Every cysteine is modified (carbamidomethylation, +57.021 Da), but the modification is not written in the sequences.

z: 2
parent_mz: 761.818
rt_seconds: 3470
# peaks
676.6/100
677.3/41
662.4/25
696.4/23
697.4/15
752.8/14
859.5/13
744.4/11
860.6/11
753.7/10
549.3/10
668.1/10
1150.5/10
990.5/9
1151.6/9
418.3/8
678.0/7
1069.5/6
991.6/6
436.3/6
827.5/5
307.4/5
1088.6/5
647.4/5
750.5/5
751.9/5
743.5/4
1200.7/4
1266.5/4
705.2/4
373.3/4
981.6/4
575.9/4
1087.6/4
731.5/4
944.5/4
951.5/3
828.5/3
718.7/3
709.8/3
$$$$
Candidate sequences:
1) LGSDCMYFLECK | highly likely, 90%
Chemical formula: C65H99N15O21S3; Theoretical neutral mass: 1521.6302 Da; Bonds covered: 8 of 11; Observed mass: 1521.621 Da
Annotation: 307.4: y2 | 436.3: y3 | 549.3: y4 | 696.4: y5 | 859.5: y6 | 990.5: y7 | 1150.5: y8 | 575.9: y8 2+ | 676.6: y10 2+ | 373.3: b4 | 827.5: b7 | 1087.6: b9 | 418.3: y3-H2O | 668.1: y10-H2O 2+ | 1069.5: b9-H2O | 752.8: precursor-H2O 2+ | 991.6: y7 13C | 1151.6: y8 13C

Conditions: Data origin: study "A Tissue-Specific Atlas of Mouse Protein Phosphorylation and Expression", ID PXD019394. The analysed material came from Mus musculus. Experimental condition: run type: fraction series; material: brain; extract: whole proteome, in-gel tryptic digest; fraction: 8. The proteins had been digested by trypsin. The peptide ions were fragmented by CID; the mass spectrometer was LTQ Orbitrap. Expect fragment mass errors of up to 0.5 m/z.